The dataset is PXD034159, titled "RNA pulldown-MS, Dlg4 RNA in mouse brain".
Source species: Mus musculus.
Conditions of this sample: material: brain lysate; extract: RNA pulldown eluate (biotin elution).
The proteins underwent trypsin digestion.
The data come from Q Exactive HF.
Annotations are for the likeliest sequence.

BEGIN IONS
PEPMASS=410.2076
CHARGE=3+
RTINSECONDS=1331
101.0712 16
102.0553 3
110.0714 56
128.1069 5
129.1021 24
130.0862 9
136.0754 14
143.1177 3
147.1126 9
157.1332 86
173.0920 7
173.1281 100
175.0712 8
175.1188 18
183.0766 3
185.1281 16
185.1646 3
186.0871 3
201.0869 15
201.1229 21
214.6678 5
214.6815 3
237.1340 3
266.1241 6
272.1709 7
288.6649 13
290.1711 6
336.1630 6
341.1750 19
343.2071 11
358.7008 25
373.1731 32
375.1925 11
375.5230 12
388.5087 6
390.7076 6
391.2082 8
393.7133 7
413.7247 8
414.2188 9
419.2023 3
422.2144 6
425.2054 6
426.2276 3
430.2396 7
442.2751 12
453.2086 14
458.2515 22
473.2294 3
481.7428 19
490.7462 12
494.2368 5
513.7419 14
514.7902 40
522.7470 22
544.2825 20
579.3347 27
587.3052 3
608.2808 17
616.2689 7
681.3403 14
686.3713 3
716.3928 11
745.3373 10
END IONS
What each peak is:
a2	157.1332
imm(H)	110.0714
y6^2	373.1731
y9^2	522.7470
y5-64	544.2825
y6-64^2	341.1750
y1	175.1188
y5	608.2808
b2	185.1281
y6-64	681.3403
y9-18^2	513.7419
y9-64^2	490.7462
y6	745.3373
y4-64	430.2396
int. AVHN	422.2144
y4	494.2368
imm(E)	102.0553
Assignment: AIEAVHNTAM(ox)R (0.99)
Mass error: -1.7 ppm | Intensity explained: 39% | Bonds covered: 5 of 10 | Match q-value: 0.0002 | Protein's organism: Mus musculus | Measured neutral mass: 1227.601 Da | Residues the ladder does not order: A1-I2, E3-V5, T8-M10
Another precursor seems to contribute: TVIAQHHVAPR [z=3] - b2 201.1229, y2 272.1709, y3 343.2071, y4 442.2751, y5 579.3347, y6 716.3928